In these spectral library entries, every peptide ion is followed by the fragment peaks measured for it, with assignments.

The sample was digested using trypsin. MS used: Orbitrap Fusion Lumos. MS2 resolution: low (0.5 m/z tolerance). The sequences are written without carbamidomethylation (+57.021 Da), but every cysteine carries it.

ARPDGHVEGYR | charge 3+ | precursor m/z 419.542
175.2	9 <y(1)>
195.2	11
225.1	12
284.2	12
294.2	9
303.8	100
307.8	11
317.8	51 <b(6)++>
333.5	7
343.7	8
351.0	36
351.9	8
353.3	9
366.1	22
367.1	13
374.6	10
380.2	28
383.4	17
386.0	7
389.6	34
390.3	15
392.5	13
394.4	7
395.3	47 <y(3)>
398.5	10
401.1	19
404.0	8
405.1	12
409.3	28 <y(7)++>
412.3	11
413.4	14
437.2	21
440.3	29 <b(4)>
450.0	7
458.1	8
468.2	8
470.2	13
476.3	9
477.6	9
480.5	10
487.1	10
497.3	47 <b(5)>
506.4	15
515.5	28 <y(9)++>
517.4	8
524.3	90 <y(4)>
527.3	29
529.4	15
545.0	16
550.1	9
555.6	9
563.7	7
573.4	12
584.4	12
604.3	20
606.4	13
615.4	10
623.3	71 <y(5)>
624.5	10 <y(5) isotope>
634.3	54 <b(6)>
640.4	15
701.4	25
787.5	8
817.5	9 <y(7)>
Est. probability: 99%

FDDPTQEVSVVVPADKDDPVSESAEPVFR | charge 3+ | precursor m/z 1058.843
286.3	6
327.3	5
378.3	6 <b(3)>
385.4	5
412.4	6
456.4	11
509.4	4
518.5	16 <y(4)>
527.5	7
555.4	8
571.4	5
624.4	7
642.4	23
647.5	4 <y(5)>
670.5	5
686.4	6
704.4	6 <b(6)>
718.5	5 <y(6)>
723.5	5
739.5	4
741.5	8
788.5	6
805.6	14 <y(7)>
815.4	5 <b(7)-H2O>
833.5	11 <b(7)>
838.5	9
840.5	6
846.2	7 <y(15)++>
881.8	4 <y(16)++>
914.5	4 <b(8)-H2O>
921.6	8
930.3	100 <y(17)++>
933.6	8 <y(26)+++>
939.7	5
970.8	5
979.8	31 <y(18)++ or b(18)++>
1001.6	7 <b(9)-H2O>
1019.4	6 <b(9)>
1021.6	28 <y(9)>
1026.6	5
1029.4	16 <y(19)++>
1054.6	4
1078.9	10 <y(20)++>
1083.7	10
1100.6	6 <b(10)-H2O>
1122.8	24
1171.9	19 <y(22)++>
1199.7	6
1217.7	89 <y(11) or b(11)>
1227.9	4
1236.4	16 <y(23)++>
1291.9	6
1300.4	7 <y(24)++>
1332.7	26 <y(12)>
1341.7	9 <y(25)-H2O++>
1350.8	11 <y(25)++>
1399.5	8 <y(26)++>
1447.7	22 <y(13)>
1575.8	12 <y(14)>
1690.8	6 <y(15)>
1761.9	5 <y(16)>
1841.0	4 <y(17)-H2O>
1859.0	73 <y(17)>
1958.0	10 <y(18) or b(18)>
Est. probability: 99%

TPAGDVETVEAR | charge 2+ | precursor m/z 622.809
171.1	7 <a(2)>
199.1	9 <b(2)>
244.1	6
246.2	7 <y(2)>
270.2	7 <b(3)>
272.2	5
276.3	4
301.2	4
309.2	6 <b(4)-H2O>
315.2	3
327.1	7 <b(4)>
341.2	8
375.3	4 <y(3)>
427.4	3
436.5	5
440.3	6
442.2	12 <b(5)>
472.4	4
474.3	6 <y(4)>
509.2	3
513.3	5 <a(6)>
523.2	4
532.4	8
533.2	4
539.5	4
541.5	8
545.0	4
563.5	5
572.5	76 <y(11)++>
575.3	18 <y(5)>
583.5	4
587.3	5
595.5	6
600.6	4
602.7	4
603.4	5
605.4	5
610.1	4
613.8	11 <prec-H2O++>
617.8	5
652.4	4
670.4	6 <b(7)>
673.4	7
690.4	9
697.4	4
704.4	39 <y(6)>
768.5	4
772.4	6
785.5	4 <y(7)-H2O>
803.4	40 <y(7)>
804.4	9 <y(7) isotope>
871.4	20
872.4	9
883.4	4
898.6	5
918.5	25 <y(8)>
929.6	4
943.6	5
969.5	4
975.5	84 <y(9)>
999.6	4 <b(10)>
1028.6	4 <y(10)-H2O>
1046.5	100 <y(10)>
1143.6	8 <y(11)>
Est. probability: 99%

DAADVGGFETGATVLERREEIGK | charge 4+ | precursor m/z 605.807
159.1	7
187.2	14 <b(2) or y(2)-NH3>
215.1	2
258.1	4 <b(3)>
285.3	2
294.3	2
373.3	7 <b(4)>
444.4	3
472.3	3 <b(5)>
520.5	2
533.8	5
557.5	4
563.5	2
571.6	6
587.4	8
597.6	2
600.6	2
612.7	5
625.6	3
631.6	5
638.9	2
644.8	5
650.8	16
656.1	2
665.5	4 <y(11)++>
669.8	2
678.1	11
683.7	8 <y(19)+++>
700.9	5 <y(12)++>
701.6	7
716.2	4
720.8	3
729.7	26 <y(13)++>
739.4	2
743.5	2
745.9	3
750.4	4
751.5	7
756.5	4
771.2	5
780.2	46 <y(14)++>
793.8	8
794.6	13
799.9	3
802.9	2
807.6	3
813.5	7
825.5	5
835.8	11 <y(15)-H2O++ or y(15)-NH3++>
844.7	49 <y(15)++>
850.3	4
855.4	2
879.5	2
911.2	6
918.3	16 <y(16)++>
926.6	2
937.7	4
946.8	26 <y(17)++>
966.2	7
975.3	100 <y(18)++>
1024.7	6 <y(19)++>
1029.9	2
1067.6	5
1097.7	2
Est. probability: 99%